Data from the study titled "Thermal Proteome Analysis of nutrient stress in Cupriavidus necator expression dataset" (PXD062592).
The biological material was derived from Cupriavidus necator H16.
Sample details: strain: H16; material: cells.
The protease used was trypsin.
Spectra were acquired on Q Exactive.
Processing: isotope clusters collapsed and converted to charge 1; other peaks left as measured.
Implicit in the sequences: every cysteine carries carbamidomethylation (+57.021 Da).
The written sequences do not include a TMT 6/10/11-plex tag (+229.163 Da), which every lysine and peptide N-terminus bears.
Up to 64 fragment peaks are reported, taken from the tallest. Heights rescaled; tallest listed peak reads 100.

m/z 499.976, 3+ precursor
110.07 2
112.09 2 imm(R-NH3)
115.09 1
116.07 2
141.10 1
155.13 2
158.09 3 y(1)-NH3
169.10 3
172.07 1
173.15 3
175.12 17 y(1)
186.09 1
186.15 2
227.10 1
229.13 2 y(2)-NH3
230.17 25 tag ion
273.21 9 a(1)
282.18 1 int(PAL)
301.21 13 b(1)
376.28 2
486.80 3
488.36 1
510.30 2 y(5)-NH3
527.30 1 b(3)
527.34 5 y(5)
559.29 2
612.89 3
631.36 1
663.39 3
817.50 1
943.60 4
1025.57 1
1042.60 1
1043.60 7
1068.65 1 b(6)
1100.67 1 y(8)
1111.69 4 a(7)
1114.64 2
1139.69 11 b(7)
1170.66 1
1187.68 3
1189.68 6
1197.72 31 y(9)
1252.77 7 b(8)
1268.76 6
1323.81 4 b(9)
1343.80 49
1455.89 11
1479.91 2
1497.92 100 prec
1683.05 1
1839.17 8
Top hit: APESKPALAR (prob. 0.99)
Modifications: only the fixed ones; Monoisotopic mass: 1496.9081 Da; Backbone bonds with an ion: 8 of 9; Source protein: proton-translocating NAD(P)(+) transhydrogenase (pntAb3, Q0K716); Position in protein: 101-110; Organism: Cupriavidus necator; Observed mass: 1496.906 Da; Order taken from the database: S4-K5